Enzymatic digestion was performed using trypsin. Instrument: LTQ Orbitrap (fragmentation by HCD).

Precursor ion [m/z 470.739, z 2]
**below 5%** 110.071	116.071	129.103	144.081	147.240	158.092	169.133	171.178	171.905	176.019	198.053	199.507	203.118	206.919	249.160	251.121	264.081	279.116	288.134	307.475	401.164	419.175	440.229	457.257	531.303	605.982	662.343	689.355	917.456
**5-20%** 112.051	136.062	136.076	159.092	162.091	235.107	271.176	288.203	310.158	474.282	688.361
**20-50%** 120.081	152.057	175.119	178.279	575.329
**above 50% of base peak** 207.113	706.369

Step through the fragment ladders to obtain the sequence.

Neutral precursor mass: 939.463 Da, from m/z 470.739 at charge 2+.

y series, read from the C-terminus, starting from water plus a proton (19.018):
y1 175.119: +156.101 = R
y2 288.203: +113.084 = L/I
y3 474.282: +186.079 = W
y4 575.329: +101.047 = T
y5 706.369: +131.040 = M
From the end of the y ladder to the whole peptide (MH+): 234.10 = a gap that fits A + Y, or F + S, or H + P (order open)

So far the sequence reads [gap 234.10]MTWLR, with masses in place of the unread parts. Leu and Ile weigh the same, so both are written L.

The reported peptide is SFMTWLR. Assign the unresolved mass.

The gap of 234.10 is SF, calculated 234.100.
Its calculated mass is 939.464 Da, and the precursor gives 939.463.

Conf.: 99%
Assignments:
Imm-F: 120.081
y1-NH3: 158.092
Imm-W: 159.092
y1: 175.119
a2: 207.113
b2: 235.107
internal FM-CO: 251.121
y2-NH3: 271.176
internal FM: 279.116
internal TW: 288.134
y2: 288.203
internal MTW-H2O: 401.164
internal MTW: 419.175
y3-NH3: 457.257
y3: 474.282
y4: 575.329
y5-H2O: 688.361
y5: 706.369